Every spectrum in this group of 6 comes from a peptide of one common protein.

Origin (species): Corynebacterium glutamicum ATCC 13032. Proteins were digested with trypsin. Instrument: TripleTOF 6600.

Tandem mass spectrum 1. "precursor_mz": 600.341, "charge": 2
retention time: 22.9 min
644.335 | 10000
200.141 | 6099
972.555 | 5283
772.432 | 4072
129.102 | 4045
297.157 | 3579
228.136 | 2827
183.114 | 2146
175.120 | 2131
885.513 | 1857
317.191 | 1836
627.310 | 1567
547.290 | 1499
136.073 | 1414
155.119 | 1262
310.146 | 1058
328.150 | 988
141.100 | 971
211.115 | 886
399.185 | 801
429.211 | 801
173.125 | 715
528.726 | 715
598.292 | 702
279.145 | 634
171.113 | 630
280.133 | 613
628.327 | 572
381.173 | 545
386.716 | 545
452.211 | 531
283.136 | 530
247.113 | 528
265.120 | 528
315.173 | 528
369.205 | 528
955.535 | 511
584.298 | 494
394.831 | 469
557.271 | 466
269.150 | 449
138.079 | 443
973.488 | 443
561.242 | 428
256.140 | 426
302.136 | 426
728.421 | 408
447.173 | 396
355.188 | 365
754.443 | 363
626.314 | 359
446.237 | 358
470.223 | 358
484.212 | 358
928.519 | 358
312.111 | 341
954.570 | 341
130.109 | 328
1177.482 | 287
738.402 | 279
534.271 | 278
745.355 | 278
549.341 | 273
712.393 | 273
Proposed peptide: NISIKPTEAAR
Assignment confidence: very high
Annotated peaks: 175.120 = y1 | 317.191 = y3 | 446.237 = y4 | 547.290 = y5 | 644.335 = y6 | 772.432 = y7 | 386.716 = y7^2+ | 885.513 = y8 | 972.555 = y9 | 228.136 = b2 | 754.443 = b7 | 429.211 = y4-17 | 626.314 = y6-18 | 627.310 = y6-17 | 955.535 = y9-17 | 297.157 = b3-18 | 200.141 = a2 | 302.136 = TEA internal | 328.150 = PTE internal | 399.185 = PTEA internal | 470.223 = PTEAA internal

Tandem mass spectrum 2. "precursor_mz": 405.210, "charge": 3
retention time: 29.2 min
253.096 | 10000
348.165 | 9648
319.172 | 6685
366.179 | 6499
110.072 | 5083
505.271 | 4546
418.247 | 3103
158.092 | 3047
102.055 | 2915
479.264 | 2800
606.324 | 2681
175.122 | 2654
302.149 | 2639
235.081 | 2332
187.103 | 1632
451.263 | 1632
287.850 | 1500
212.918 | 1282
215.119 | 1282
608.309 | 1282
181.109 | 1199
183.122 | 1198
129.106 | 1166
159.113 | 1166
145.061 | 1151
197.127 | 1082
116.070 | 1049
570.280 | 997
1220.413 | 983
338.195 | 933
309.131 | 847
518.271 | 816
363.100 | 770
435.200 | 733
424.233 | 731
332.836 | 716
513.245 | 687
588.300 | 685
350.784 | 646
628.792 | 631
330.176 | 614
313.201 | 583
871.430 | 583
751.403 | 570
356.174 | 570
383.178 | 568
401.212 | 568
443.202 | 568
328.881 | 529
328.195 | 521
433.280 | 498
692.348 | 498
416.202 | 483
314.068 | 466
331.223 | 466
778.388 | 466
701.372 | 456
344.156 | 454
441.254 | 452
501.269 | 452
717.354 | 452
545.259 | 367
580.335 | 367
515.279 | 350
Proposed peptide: HDLIETSVSGR
Assignment confidence: very high
Annotated peaks: 175.122 = y1 | 319.172 = y3 | 418.247 = y4 | 505.271 = y5 | 606.324 = y6 | 253.096 = b2 | 366.179 = b3 | 479.264 = b4 | 608.309 = b5 | 158.092 = y1-17 | 215.119 = y2-17 | 302.149 = y3-17 | 401.212 = y4-17 | 588.300 = y6-18 | 717.354 = y7-18 | 235.081 = b2-18 | 348.165 = b3-18 | 778.388 = b7-18 | 145.061 = SG internal | 102.055 = Imm-E | 110.072 = Imm-H

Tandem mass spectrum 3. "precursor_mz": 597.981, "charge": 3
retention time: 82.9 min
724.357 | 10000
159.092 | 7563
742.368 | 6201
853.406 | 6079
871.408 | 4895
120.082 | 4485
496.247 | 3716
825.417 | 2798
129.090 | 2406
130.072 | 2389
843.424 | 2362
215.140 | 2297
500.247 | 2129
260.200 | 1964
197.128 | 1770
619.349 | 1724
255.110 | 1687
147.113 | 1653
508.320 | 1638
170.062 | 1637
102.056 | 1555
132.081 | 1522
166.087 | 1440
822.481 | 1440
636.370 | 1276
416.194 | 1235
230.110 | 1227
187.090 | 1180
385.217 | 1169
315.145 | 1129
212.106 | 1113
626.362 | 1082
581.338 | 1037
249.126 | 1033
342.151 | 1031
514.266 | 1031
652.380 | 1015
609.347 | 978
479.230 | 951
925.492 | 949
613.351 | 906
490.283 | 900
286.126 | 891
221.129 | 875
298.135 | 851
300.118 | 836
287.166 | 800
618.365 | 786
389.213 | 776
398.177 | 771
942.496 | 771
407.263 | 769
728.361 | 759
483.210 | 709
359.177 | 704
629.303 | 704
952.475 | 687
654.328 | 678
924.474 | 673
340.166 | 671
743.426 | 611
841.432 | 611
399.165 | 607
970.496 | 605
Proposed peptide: EIDRLDEVWQTFIK
Assignment confidence: very high
Annotated peaks: 147.113 = y1 | 260.200 = y2 | 407.263 = y3 | 508.320 = y4 | 636.370 = y5 | 514.266 = b4 | 742.368 = b6 | 871.408 = b7 | 970.496 = b8 | 618.365 = y5-18 | 619.349 = y5-17 | 496.247 = b4-18 | 249.126 = b4-17^2+ | 609.347 = b5-18 | 724.357 = b6-18 | 853.406 = b7-18 | 952.475 = b8-18 | 102.056 = a1 | 215.140 = a2 | 843.424 = a7 | 315.145 = WQ internal | 385.217 = IDR internal | 416.194 = WQT internal | 500.247 = DRLD internal | 120.082 = Imm-F | 159.092 = Imm-W

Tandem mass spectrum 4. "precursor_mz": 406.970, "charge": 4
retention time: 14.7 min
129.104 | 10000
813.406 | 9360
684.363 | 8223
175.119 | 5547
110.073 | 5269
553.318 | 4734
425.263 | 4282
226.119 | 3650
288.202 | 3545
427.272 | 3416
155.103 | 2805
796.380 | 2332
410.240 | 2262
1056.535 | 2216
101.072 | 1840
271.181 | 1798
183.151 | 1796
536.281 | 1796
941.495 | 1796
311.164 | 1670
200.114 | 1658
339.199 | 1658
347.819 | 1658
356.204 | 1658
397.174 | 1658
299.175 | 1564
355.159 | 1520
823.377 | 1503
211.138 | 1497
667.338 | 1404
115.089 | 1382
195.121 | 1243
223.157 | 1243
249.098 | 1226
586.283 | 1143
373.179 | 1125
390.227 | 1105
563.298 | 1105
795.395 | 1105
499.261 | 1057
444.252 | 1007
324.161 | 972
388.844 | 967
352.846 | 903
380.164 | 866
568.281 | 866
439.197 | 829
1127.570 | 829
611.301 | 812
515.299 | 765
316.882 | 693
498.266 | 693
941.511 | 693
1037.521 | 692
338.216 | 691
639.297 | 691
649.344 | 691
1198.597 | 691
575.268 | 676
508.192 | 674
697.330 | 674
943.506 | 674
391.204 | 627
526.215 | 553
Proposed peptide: KVQAAADKEMQHIR
Assignment confidence: very high
Annotated peaks: 175.119 = y1 | 288.202 = y2 | 425.263 = y3 | 553.318 = y4 | 813.406 = y6 | 941.495 = y7 | 1056.535 = y8 | 352.846 = y8^3+ | 1127.570 = y9 | 1198.597 = y10 | 427.272 = b4 | 684.363 = b7 | 941.511 = b9 | 271.181 = y2-17 | 795.395 = y6-18 | 796.380 = y6-17 | 338.216 = b3-18 | 339.199 = b3-17 | 410.240 = b4-17 | 667.338 = b7-17 | 299.175 = VQA internal | 101.072 = Imm-Q | 110.073 = Imm-H

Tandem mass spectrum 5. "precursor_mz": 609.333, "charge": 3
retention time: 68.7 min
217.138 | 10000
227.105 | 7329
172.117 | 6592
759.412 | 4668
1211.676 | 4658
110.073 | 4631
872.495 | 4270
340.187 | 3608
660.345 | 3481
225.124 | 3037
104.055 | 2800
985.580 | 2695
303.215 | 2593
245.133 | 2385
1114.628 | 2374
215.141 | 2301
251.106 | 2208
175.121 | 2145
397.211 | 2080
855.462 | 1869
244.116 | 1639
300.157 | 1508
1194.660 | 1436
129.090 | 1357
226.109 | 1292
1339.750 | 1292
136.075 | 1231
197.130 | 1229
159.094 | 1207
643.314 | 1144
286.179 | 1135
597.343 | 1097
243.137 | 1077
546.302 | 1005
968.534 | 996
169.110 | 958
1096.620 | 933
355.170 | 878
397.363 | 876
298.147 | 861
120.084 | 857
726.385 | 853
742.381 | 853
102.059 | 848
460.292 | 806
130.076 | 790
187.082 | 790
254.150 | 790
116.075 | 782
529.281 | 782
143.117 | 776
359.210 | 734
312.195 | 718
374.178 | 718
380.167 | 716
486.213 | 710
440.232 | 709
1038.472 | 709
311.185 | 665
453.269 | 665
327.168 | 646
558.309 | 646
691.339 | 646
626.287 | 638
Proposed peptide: MIELGAPEIIVNNEKR
Assignment confidence: very high
Annotated peaks: 175.121 = y1 | 303.215 = y2 | 546.302 = y4 | 660.345 = y5 | 759.412 = y6 | 872.495 = y7 | 985.580 = y8 | 1114.628 = y9 | 1211.676 = y10 | 1339.750 = y12 | 245.133 = b2 | 374.178 = b3 | 529.281 = y4-17 | 643.314 = y5-17 | 742.381 = y6-17 | 855.462 = y7-17 | 1096.620 = y9-18 | 1194.660 = y10-17 | 597.343 = y10-18^2+ | 217.138 = a2 | 215.141 = IE-28 internal | 225.124 = IE-18 internal | 227.105 = PE internal | 243.137 = IE internal | 300.157 = ELG internal | 340.187 = PEI internal | 453.269 = PEII internal | 104.055 = Imm-M

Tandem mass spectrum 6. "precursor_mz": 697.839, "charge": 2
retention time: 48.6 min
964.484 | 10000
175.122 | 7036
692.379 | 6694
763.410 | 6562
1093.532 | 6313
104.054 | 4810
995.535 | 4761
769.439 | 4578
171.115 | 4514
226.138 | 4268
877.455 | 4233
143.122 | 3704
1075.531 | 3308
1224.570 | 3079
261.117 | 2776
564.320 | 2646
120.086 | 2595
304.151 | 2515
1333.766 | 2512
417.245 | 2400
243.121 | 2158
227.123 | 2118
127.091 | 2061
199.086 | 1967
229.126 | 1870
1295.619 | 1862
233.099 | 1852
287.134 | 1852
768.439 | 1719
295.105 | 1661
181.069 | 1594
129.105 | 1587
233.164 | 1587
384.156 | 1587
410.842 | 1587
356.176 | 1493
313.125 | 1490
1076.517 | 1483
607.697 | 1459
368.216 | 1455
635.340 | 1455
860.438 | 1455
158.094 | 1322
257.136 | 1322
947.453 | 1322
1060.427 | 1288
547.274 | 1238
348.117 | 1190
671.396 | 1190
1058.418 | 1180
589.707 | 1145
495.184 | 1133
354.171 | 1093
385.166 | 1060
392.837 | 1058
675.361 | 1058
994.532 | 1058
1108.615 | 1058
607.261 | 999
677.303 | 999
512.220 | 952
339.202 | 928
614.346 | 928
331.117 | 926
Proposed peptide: VAMESNAGAFIER
Assignment confidence: very high
Annotated peaks: 175.122 = y1 | 417.245 = y3 | 564.320 = y4 | 635.340 = y5 | 692.379 = y6 | 763.410 = y7 | 877.455 = y8 | 964.484 = y9 | 1093.532 = y10 | 547.274 = y10^2+ | 1224.570 = y11 | 1295.619 = y12 | 171.115 = b2 | 158.094 = y1-17 | 287.134 = y2-17 | 860.438 = y8-17 | 947.453 = y9-17 | 1075.531 = y10-18 | 1076.517 = y10-17 | 104.054 = Imm-M

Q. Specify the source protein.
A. DNA-directed RNA polymerase subunit beta' (rpoC, Q8NT25).

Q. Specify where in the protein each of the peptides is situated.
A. KVQAAADKEMQHIR (196-209), EIDRLDEVWQTFIK (215-228), MIELGAPEIIVNNEKR (357-372), HDLIETSVSGR (928-938), VAMESNAGAFIER (1106-1118), NISIKPTEAAR (1290-1300).

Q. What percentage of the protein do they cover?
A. The sequence coverage is 79 of 1333 residues, equal to 6%.